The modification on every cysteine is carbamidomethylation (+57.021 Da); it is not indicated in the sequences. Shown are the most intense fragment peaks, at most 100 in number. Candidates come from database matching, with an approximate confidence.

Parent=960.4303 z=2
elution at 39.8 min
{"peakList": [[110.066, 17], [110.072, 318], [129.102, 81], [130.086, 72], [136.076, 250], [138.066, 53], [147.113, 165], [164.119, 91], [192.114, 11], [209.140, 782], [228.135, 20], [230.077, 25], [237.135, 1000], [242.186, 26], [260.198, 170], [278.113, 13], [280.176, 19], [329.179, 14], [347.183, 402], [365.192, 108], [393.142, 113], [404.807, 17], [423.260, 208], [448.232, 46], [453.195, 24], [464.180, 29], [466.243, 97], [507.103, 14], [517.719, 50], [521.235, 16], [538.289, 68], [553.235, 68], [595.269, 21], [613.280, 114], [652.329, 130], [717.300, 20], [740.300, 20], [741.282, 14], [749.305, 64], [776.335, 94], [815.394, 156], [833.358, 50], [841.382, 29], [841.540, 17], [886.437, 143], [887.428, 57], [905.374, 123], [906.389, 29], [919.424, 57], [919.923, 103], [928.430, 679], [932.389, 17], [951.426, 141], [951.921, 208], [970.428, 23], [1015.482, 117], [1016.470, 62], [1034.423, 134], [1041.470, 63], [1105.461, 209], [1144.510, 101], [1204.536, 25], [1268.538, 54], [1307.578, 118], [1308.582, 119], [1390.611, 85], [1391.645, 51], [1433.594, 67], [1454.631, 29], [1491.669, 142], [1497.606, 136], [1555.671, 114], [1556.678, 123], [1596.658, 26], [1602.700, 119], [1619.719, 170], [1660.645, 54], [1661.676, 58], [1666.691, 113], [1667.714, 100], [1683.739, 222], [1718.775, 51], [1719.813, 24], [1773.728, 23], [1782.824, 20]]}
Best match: HVQTM(ox)YEEAYNDYLK [confident, 99%]
Modifications: oxidation on M5
Chemical formula: C85H122N20O29S
Theoretical neutral mass: 1918.8407 Da
Matched intensity: 89%
From protein: Tetraspanin-2 (TSPAN2, O60636)
Location: 119-133
Taxon: Homo sapiens
Residues the ladder does not order: none
Labelled peaks: 110.072 -> Imm-H | 129.102 -> y1-H2O+ | 130.086 -> y1-NH3+ | 136.076 -> Imm-Y | 147.113 -> y1+ | 209.140 -> a2+ | 228.135 -> VQ internal | 230.077 -> ND internal | 237.135 -> b2+ | 242.186 -> y2-H2O+ | 260.198 -> y2+ | 278.113 -> YN internal | 347.183 -> b3-H2O+ | 365.192 -> b3+ | 393.142 -> YND internal | 423.260 -> y3+ | 448.232 -> b4-H2O+ | 453.195 -> b7++ | 464.180 -> AYND internal | 466.243 -> b4+ | 517.719 -> b8++ | 538.289 -> y4+ | 553.235 -> b9++ | 595.269 -> b5-H2O+ | 613.280 -> b5+ | 652.329 -> y5+ | 740.300 -> b12-H2O++ | 749.305 -> b12++ | 776.335 -> b6+ | 815.394 -> y6+ | 833.358 -> y13-H2O++ | 841.382 -> b7-CH4SO+ | 886.437 -> y7+ | 905.374 -> b7+ | 928.430 -> parent-CH4SO++ | 951.426 -> parent-H2O++ | 951.921 -> parent-NH3++ | 970.428 -> b8-CH4SO+ | 1015.482 -> y8+ | 1034.423 -> b8+ | 1041.470 -> b9-CH4SO+ | 1105.461 -> b9+ | 1144.510 -> y9+ | 1204.536 -> b10-CH4SO+ | 1268.538 -> b10+ | 1307.578 -> y10+ | 1308.582 -> y10+ 13C | 1390.611 -> y11-CH4SO+ | 1433.594 -> b12-CH4SO+ | 1454.631 -> y11+ | 1491.669 -> y12-CH4SO+ | 1497.606 -> b12+ | 1555.671 -> y12+ | 1556.678 -> y12+ 13C | 1596.658 -> b13-CH4SO+ | 1619.719 -> y13-CH4SO+ | 1660.645 -> b13+ | 1666.691 -> y13-NH3+ | 1683.739 -> y13+ | 1773.728 -> b14+ | 1782.824 -> y14+

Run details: Organism of origin: Homo sapiens. The sample was digested using trypsin. These are HCD spectra.